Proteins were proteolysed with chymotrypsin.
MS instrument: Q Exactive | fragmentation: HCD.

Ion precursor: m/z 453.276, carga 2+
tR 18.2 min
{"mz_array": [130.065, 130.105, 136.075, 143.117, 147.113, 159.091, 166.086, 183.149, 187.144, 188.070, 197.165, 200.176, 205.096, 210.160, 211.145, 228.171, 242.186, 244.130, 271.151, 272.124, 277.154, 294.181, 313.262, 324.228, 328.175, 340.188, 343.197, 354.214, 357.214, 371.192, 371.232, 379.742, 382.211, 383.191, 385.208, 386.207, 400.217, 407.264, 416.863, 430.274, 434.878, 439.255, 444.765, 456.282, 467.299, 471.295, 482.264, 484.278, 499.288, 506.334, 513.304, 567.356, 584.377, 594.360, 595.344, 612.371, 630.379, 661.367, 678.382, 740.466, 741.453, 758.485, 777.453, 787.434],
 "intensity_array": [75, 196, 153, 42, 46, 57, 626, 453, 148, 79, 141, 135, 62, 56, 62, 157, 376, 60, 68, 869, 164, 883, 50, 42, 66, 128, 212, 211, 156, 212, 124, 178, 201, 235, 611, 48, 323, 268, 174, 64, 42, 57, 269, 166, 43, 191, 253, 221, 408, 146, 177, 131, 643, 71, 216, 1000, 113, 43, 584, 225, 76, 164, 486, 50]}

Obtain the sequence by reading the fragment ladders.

At charge 2+, a precursor m/z of 453.276 gives a neutral mass of 904.537 Da.

y series read C-terminus first; origin at water plus a proton (19.018):
y1 166.086: +147.068 = F
y2 294.181: +128.095 = K
y3 407.264: +113.083 = L/I
y4 506.334: +99.070 = V
y6 678.382: +172.048 = possibly D + G
y7 777.453: +99.071 = V
Subtracting the last y ion from MH+: 128.09 = K

b series, read from the N-terminus, starting from a proton (1.007):
b2 228.171: +227.164 = possibly K + V
b4 400.217: +172.046 = possibly D + G
b5 499.288: +99.071 = V
b6 612.371: +113.083 = L/I
b7 740.466: +128.095 = K
Last b ion to MH+ minus water: 147.07 = F

Partial sequence: KV[172.046]VLKF. Leu and Ile weigh the same, so both are written L.

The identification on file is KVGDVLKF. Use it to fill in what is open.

- GD: calculated 172.048, observed 172.046
Peptide mass: 904.538 Da (calculated).

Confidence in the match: 99%
Peak identities: 612.37 b_6, 294.18 y_2, 272.12 internal-VGD, 584.38 a_6, 166.09 y_1, 385.21 internal-GDVL, 678.38 y_6, 777.45 y_7, 499.29 b_5, 242.19 internal-LK, 400.22 b_4, 444.77 precursor-NH3++, 407.26 y_3, 482.26 b_5-NH3, 383.19 b_4-NH3, 740.47 b_7, 595.34 b_6-NH3, 371.19 internal-VGDV, 382.21 b_4-H2O, 471.30 a_5, 456.28 internal-DVLK, 277.15 y_2-NH3, 228.17 b_2, 506.33 y_4, 200.18 a_2, 594.36 b_6-H2O, 211.15 b_2-NH3, 210.16 b_2-H2O